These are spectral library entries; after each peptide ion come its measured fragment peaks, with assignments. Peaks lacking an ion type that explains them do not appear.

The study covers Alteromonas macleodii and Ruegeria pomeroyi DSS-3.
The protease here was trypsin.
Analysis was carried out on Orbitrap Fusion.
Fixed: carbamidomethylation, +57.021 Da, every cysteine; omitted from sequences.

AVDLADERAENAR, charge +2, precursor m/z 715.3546
171.112 19 [b2]
175.119 52 [y1]
186.087 8 [int(NA)]
246.156 9 [y2]
286.139 52 [b3]
358.692 26 [y6++]
360.200 16 [y3]
414.211 6 [y7-H2O++]
423.215 100 [y7++]
516.242 8 [y9++]
560.274 8 [y5]
572.788 84 [y10++]
573.289 85 [y10++ iso1]
Assignment confidence: 99%